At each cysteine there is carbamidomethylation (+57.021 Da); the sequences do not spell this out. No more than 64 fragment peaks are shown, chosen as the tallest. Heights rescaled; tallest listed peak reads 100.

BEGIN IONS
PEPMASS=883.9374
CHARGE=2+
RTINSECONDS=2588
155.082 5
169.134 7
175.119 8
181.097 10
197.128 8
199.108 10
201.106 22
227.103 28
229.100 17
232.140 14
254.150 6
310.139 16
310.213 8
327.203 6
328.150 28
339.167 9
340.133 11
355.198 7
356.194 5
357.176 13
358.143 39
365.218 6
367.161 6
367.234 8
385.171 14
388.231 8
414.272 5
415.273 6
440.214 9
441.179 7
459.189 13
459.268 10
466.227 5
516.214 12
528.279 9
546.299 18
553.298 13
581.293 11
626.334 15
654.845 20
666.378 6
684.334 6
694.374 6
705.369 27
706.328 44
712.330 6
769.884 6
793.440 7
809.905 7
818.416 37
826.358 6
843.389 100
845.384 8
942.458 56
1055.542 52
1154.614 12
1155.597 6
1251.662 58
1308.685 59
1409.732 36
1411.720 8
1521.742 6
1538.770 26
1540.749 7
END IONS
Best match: MPETGPVLVHCSAGVGR [secure]
Mods: only the fixed ones | Precursor mass error: -0.1 ppm | Share of listed intensity explained: 87% | Backbone bonds with an ion: 15 of 16 | Taxon: Homo sapiens | Order not shown by the fragments: G14-V15
Ion assignments:
- 155.082: GP internal
- 169.134: PV-CO internal
- 175.119: y1
- 197.128: PV internal
- 199.108: PE-CO internal
- 201.106: a2
- 227.103: PE internal
- 229.100: b2
- 232.140: y2
- 254.150: GPV internal
- 310.139: PET-H2O internal
- 310.213: PVL internal
- 328.150: PET internal
- 340.133: b3-H2O
- 355.198: TGPV internal
- 358.143: b3
- 367.234: GPVL internal
- 385.171: PETG internal
- 388.231: y4
- 441.179: b4-H2O
- 459.189: b4
- 459.268: y5
- 516.214: b5
- 528.279: y10^2
- 546.299: y6
- 581.293: PETGPV internal
- 626.334: y12^2
- 654.845: y13^2
- 684.334: a7
- 705.369: y14^2
- 706.328: y7
- 712.330: b7
- 769.884: y15^2
- 809.905: y16-NH3^2
- 818.416: y16^2
- 826.358: y8-NH3
- 843.389: y8
- 942.458: y9
- 1055.542: y10
- 1154.614: y11
- 1251.662: y12
- 1308.685: y13
- 1409.732: y14
- 1521.742: y15-NH3
- 1538.770: y15

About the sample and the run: Organism of origin: Homo sapiens. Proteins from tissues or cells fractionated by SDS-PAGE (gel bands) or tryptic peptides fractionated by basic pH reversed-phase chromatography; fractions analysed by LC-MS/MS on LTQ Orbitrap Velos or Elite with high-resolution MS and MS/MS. Recorded for this sample: clinical group: histologically normal; time: adult; material: testis; extract: basic reversed-phase peptide fractionation; method: basic reversed-phase fractionation, LTQ Orbitrap Elite; fraction: 10. Proteolytic enzyme: trypsin. The peptide ions were fragmented by HCD.